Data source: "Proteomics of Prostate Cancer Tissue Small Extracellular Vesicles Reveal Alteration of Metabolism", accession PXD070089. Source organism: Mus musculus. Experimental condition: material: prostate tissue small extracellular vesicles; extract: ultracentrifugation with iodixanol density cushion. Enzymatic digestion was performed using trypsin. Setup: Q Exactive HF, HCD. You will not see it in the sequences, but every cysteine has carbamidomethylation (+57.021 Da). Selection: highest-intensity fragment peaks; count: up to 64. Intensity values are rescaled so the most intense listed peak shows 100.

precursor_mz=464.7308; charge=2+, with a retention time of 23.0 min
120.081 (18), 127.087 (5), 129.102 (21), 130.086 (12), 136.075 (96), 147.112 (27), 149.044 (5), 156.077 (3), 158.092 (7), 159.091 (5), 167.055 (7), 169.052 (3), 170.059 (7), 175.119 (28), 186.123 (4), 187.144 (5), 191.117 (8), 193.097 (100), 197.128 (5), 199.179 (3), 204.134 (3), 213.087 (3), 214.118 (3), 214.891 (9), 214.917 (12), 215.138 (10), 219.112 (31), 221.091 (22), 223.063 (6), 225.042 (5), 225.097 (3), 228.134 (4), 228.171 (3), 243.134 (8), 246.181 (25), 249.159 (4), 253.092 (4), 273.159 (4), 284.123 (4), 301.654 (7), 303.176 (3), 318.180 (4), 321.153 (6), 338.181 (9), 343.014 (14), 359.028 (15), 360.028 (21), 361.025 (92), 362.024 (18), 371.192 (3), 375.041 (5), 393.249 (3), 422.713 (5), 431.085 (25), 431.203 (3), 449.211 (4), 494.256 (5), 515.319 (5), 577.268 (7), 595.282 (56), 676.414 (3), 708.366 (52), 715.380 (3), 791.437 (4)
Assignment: GYLEQYR 90%
Calculated monoisotopic mass: 927.4450 Da | Precursor error: +2.2 ppm | Bonds covered: 4 of 6 | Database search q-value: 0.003 | Measured neutral mass: 927.447 Da | Residues whose order the peaks leave open: G1-Y2, E4-Q5
Assigned peaks:
193.10: a2
136.08: imm(Y)
595.28: y4
708.37: y5
175.12: y1
221.09: b2
215.14: LE-CO internal
338.18: y2
243.13: LE internal
158.09: y1-NH3
577.27: y4-H2O
321.15: y2-NH3
449.21: y3-NH3
371.19: LEQ internal